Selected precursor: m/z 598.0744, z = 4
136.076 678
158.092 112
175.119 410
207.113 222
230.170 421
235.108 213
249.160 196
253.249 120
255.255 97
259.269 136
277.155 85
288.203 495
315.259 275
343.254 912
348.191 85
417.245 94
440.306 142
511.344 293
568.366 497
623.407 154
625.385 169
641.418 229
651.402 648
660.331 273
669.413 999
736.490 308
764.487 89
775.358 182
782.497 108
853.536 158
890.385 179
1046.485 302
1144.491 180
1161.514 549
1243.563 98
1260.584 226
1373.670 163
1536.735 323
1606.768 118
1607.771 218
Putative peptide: (+229.16)-LPAGTIAYLVNRDDNEELR isolated at M+1
Match confidence: fairly high
Other possibilities: (+229.16)-LPAGTIAYLVNRDDEDELR - very low
Molecular formula: C101[13C]4H171N28[15N]O34
Theoretical neutral mass: 2387.2648 Da
Measured neutral mass: 2388.268 Da (M+1 peak)
Residues whose order the peaks leave open: Y8-N11, N15-E16
Assignments for the leading candidate:
136.076: imm. Y
158.092: y1-NH3
175.119: y1
207.113: int. AY-CO
230.170: cleaved tag
235.108: int. AY
249.160: int. YL-CO
277.155: int. YL
288.203: y2
315.259: a1
343.254: b1
348.191: int. IAY
417.245: y3
440.306: b2
511.344: b3
568.366: b4
641.418: a5
651.402: b5-H2O
660.331: y5
669.413: b5
764.487: b6-H2O
775.358: y6
782.497: b6
853.536: b7
890.385: y7
1046.485: y8
1606.768: y13
1607.771: y13 isotope

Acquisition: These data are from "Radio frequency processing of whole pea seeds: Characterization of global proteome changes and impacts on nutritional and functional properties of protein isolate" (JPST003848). Sampled organism(s): Lathyrus oleraceus subsp. oleraceus. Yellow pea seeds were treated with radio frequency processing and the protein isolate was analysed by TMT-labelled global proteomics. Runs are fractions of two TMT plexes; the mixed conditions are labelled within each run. Experimental condition: material: seed protein isolate. Digested with trypsin. The experiment used Q Exactive as its mass spectrometer.